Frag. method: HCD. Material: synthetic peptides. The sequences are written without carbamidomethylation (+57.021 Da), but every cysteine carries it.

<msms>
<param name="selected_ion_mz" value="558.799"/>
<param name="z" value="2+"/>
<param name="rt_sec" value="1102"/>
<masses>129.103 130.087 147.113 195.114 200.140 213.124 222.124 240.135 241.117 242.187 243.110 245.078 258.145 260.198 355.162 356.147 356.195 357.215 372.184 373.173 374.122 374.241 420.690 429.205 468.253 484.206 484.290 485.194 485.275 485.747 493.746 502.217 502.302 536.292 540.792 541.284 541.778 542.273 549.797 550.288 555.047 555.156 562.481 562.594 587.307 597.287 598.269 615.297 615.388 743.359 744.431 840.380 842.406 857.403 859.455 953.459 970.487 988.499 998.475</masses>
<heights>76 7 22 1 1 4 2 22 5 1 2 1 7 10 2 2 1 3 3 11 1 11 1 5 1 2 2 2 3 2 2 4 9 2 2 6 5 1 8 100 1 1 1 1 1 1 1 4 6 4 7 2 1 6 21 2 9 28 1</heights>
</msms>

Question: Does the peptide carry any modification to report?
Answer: No.

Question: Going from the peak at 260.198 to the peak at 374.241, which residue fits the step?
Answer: The gap is 114.043, which matches asparagine (N), residue mass 114.043.

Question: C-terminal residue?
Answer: K (lysine).

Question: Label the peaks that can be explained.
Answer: 147.113: y1, 260.198: y2, 374.241: y3, 502.302: y4, 615.388: y5, 744.431: y6, 859.455: y7, 988.499: y8, 258.145: b2, 373.173: b3, 502.217: b4, 615.297: b5, 743.359: b6, 372.184: b6++, 857.403: b7, 429.205: b7++, 970.487: b8, 485.747: b8++, 129.103: y1-H2O, 130.087: y1-NH3, 242.187: y2-H2O, 357.215: y3-NH3, 484.290: y4-H2O, 485.275: y4-NH3, 240.135: b2-H2O, 241.117: b2-NH3, 355.162: b3-H2O, 356.147: b3-NH3, 484.206: b4-H2O, 485.194: b4-NH3, 597.287: b5-H2O, 598.269: b5-NH3, 840.380: b7-NH3, 420.690: b7-NH3++, 953.459: b8-NH3, 587.307: a5, 549.797: prec-H2O++, 550.288: prec-NH3++, 243.110: int(QN), 245.078: int(ED), 356.195: int(IQN), 374.122: int(EDE)

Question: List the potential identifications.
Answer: KEDEIQNLK, secure

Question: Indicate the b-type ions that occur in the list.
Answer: b2, b3, b4, b5, b6, b7 and b8.

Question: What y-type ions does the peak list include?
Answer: y1, y2, y3, y4, y5, y6, y7 and y8.

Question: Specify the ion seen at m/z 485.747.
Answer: That's b8++ at m/z 485.747, in other words the first 8 residues (KEDEIQNL), charge 2+.

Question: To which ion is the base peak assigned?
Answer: m/z: 550.288 | Ion: prec-NH3++ | Description: the whole peptide after loss of ammonia